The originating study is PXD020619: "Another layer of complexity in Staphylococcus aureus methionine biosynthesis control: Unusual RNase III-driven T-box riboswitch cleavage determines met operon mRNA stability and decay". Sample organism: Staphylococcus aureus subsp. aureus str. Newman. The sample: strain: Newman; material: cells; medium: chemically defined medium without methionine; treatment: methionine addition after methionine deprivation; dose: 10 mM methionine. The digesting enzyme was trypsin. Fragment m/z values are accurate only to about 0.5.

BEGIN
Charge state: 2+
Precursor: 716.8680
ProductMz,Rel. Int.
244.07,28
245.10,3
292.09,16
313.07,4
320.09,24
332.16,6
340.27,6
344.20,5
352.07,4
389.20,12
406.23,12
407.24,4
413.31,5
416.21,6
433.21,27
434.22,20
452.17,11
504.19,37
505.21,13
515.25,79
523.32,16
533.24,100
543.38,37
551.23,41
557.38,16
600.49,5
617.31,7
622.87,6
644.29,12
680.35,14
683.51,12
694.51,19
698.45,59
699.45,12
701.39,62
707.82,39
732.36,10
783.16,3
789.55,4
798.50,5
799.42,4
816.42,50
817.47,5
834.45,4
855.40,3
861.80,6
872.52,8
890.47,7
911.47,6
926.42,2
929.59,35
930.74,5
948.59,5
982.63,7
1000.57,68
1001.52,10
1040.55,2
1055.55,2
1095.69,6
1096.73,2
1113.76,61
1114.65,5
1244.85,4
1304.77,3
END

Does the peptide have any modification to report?
Yes. Present: carbamidomethylation on the N-terminus.

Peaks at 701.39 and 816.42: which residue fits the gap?
The interval measures 115.03 and matches aspartate (D), residue mass 115.03.

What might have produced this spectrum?
[+57.0215]-MMIALDGTPNKGK, 0.90

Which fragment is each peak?
332.16 → y3+
543.38 → y5+
644.29 → y6+
701.39 → y7+
816.42 → y8+
929.59 → y9+
1000.57 → y10+
1113.76 → y11+
557.38 → y11++
622.87 → y12++
320.09 → b2+
433.21 → b3+
504.19 → b4+
617.31 → b5+
732.36 → b6+
890.47 → b8+
798.50 → y8-H2O+
911.47 → y9-H2O+
982.63 → y10-H2O+
1095.69 → y11-H2O+
416.21 → b3-NH3+
872.52 → b8-H2O+
292.09 → a2+
707.82 → prec-H2O++
505.21 → b4+ M+1
817.47 → y8+ M+1
930.74 → y9+ M+1
1001.52 → y10+ M+1
1096.73 → y11-H2O+ M+1
1114.65 → y11+ M+1

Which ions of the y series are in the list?
y3, y5, y6, y7, y8, y9, y10, y11 and y12.